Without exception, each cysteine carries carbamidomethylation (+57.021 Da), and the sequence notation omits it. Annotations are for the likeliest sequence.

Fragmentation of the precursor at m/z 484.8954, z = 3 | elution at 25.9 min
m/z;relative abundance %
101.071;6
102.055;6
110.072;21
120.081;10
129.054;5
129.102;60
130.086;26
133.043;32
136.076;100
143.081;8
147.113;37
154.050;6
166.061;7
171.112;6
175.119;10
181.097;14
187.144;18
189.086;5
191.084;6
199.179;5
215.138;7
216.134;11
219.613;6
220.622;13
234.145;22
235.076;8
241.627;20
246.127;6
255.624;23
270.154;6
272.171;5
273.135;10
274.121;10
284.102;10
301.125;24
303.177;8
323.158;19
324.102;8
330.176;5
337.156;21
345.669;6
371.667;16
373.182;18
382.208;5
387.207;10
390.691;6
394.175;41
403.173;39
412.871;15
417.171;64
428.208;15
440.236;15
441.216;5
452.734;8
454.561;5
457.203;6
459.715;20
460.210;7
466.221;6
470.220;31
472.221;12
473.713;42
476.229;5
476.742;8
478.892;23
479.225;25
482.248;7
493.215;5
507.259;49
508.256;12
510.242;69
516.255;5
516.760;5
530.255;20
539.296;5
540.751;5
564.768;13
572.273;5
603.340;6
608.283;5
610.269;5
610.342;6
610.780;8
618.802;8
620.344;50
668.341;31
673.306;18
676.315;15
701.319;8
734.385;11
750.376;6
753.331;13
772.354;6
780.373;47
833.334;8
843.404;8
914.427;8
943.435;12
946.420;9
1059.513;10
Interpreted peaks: y1 147.113, y2 234.145, y3 394.175, y4 507.259, y5 620.344, y6 780.373, y6^2 390.691, y7 943.435, y7^2 472.221, y8^2 540.751, y9^2 618.802, y9^3 412.871, y10^2 676.315, b3 373.182, b4 510.242, b4^2 255.624, b5 673.306, b5^2 337.156, b6 833.334, b6^2 417.171, b7 946.420, b7^2 473.713, b8 1059.513, b8^2 530.255, b9^2 610.269, y1-H2O 129.102, y1-NH3 130.086, y2-H2O 216.134, b4-NH3 493.215, a2 189.086, a4 482.248, prec-H2O^3 478.892, internal CL-CO 246.127, internal CL 274.121, internal YC 324.102, internal CLL 387.207, immonium H 110.072, immonium C(cam) 133.043, immonium Y 136.076, prec-H2O^3 isotope 479.225
Assignment: TDRHYCLLCSK
ID confidence: 99%
Molecular formula: C60H97N19O19S2
Share of listed intensity explained: 62%
Protein match: Zinc finger protein 646 (ZNF646, O15015)
Position in protein: 1554-1564
Protein's organism: Homo sapiens
Order taken from the database: none

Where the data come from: The specimen is from Homo sapiens. Recorded for this sample: strain: U2OS; treatment: untreated; time: 0 h; extract: His10-SUMO-2 conjugate purification (denaturing). Digest: trypsin. Fragmentation = HCD.